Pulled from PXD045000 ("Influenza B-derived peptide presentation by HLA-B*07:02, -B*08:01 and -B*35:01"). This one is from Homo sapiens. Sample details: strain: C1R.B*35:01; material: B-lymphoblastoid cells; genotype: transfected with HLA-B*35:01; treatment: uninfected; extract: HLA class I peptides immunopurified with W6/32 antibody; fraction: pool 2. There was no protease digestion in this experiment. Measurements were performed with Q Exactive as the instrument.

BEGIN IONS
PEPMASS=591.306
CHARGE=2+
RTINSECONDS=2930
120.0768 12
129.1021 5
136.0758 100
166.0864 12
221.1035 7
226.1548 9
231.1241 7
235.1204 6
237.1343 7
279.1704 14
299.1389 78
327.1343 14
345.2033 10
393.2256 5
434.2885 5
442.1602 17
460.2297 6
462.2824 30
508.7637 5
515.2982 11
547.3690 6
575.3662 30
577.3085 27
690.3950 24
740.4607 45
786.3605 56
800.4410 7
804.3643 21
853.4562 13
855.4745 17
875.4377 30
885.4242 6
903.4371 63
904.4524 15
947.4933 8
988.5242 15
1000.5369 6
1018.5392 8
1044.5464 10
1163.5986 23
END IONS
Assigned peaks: {"y1": 166.0864, "y2": 279.1704, "y4": 515.2982, "y7": 855.4745, "y8": 1018.5392, "b2": 327.1343, "b3": 442.1602, "b6": 804.3643, "b7": 903.4371, "b8^2+": 508.7637, "b6-H2O": 786.3605, "b7-H2O": 885.4242, "a2": 299.1389, "a7": 875.4377, "int. PK": 226.1548, "int. HV": 237.1343, "int. PKHV": 462.2824, "int. PKHVI": 575.3662, "imm. Y": 136.0758}
Possible sequences:
1. YYDPKHVIF (prob. 0.99)
Formula: C59H80N12O14
Matched intensity: 67%
Backbone bonds with an ion: 7 of 8
Source protein: ATP-binding cassette sub-family F member 3 (ABCF3, Q9NUQ8)
Protein positions: 500-508
Measured neutral mass: 1180.597 Da
Order not shown by the fragments: P4-K5